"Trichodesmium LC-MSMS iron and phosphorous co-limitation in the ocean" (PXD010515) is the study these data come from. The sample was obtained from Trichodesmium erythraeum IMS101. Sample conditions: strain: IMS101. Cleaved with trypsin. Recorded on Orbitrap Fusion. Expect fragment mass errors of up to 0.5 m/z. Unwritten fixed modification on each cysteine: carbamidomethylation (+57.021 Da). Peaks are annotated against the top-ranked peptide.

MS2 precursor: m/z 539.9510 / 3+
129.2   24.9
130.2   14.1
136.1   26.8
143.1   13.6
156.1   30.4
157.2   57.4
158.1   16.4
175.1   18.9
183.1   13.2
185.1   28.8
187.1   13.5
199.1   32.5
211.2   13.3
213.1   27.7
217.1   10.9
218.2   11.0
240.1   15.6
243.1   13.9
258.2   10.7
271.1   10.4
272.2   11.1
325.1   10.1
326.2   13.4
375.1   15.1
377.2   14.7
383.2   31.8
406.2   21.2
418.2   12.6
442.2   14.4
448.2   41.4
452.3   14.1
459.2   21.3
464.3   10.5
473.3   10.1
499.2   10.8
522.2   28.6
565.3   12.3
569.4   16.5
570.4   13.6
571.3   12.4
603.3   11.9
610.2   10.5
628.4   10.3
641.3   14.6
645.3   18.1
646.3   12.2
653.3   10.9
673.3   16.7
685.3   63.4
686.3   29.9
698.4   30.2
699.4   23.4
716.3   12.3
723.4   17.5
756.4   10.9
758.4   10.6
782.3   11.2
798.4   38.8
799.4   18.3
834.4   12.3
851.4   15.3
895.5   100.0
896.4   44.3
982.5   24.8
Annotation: 156.1 [y1]; 213.1 [y2]; 326.2 [y3]; 383.2 [y4]; 645.3 [y6]; 129.2 [b2^2]; 499.2 [b4]; 641.3 [b6]; 698.4 [b7]; 464.3 [y5-18]; 756.4 [y7-17]; 240.1 [b2-17]; 136.1 [Y immonium]
Proposed peptide: KQLEAAGFQYVGIGH, firm, 99%
Mods: none | Formula: C74H112N20O21 | Theoretical neutral mass: 1616.8311 Da | Error: +0.0 ppm | Bond coverage: 9 of 14 | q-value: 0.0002 | Source protein: UDP-glucose 6-dehydrogenase (Tery_2477, Q111Y8) | Location: 457-471 | Species: Trichodesmium erythraeum | Neutral mass: 1616.831 Da | Order taken from the database: K1-Q2, L3-E4, F8-Q9, Y10-V11